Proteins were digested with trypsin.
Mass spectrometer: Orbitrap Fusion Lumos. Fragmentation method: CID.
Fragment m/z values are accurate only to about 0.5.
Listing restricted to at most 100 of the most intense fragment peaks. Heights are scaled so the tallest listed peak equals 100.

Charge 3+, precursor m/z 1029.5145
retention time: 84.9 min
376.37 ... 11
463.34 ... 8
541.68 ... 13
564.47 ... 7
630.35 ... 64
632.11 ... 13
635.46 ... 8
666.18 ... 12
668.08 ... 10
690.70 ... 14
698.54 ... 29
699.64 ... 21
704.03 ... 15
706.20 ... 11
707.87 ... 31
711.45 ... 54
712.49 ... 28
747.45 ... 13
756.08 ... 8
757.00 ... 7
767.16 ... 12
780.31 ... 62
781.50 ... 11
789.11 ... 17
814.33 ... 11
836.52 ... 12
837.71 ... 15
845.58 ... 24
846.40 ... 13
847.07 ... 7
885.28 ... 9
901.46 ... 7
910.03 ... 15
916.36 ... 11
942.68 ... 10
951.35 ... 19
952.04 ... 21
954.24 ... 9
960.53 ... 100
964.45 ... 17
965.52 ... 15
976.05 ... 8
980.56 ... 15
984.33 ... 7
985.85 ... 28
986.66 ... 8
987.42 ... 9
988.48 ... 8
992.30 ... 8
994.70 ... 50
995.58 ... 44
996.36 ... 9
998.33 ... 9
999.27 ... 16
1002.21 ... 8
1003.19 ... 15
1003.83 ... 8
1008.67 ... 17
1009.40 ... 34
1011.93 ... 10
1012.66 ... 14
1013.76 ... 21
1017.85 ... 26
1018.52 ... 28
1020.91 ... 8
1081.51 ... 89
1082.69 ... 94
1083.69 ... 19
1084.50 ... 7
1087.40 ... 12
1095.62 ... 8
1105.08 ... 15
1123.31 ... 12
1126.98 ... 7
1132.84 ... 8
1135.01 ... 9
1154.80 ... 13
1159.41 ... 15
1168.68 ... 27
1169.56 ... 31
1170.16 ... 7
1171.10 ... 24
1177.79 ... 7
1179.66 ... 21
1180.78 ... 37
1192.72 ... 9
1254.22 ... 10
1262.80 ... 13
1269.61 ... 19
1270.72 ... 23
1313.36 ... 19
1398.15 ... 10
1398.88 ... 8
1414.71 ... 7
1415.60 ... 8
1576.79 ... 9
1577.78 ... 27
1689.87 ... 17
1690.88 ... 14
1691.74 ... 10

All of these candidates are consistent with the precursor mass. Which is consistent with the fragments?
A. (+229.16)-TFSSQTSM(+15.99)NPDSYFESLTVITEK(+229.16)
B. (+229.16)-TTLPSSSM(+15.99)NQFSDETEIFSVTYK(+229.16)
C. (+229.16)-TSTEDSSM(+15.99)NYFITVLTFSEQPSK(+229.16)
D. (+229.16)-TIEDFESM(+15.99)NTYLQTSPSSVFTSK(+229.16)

D = (+229.16)-TIEDFESM(+15.99)NTYLQTSPSSVFTSK(+229.16).

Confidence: near certain
Marked peaks: 376.37 = y1; 463.34 = y2; 564.47 = y3; 635.46 = y10^2+; 711.45 = y4; 712.49 = y4 13C; 756.08 = y12^2+; 789.11 = b11^2+; 836.52 = b12-H2O^2+; 837.71 = y13^2+; 845.58 = b12^2+; 964.45 = b6; 984.33 = y7; 994.70 = b15-H2O^2+; 1003.83 = b15^2+; 1018.52 = y16^2+; 1081.51 = y8; 1095.62 = b17^2+; 1126.98 = y18^2+; 1168.68 = y9; 1179.66 = b19-H2O^2+; 1269.61 = y10; 1576.79 = b11; 1689.87 = b12; 1690.88 = b12 13C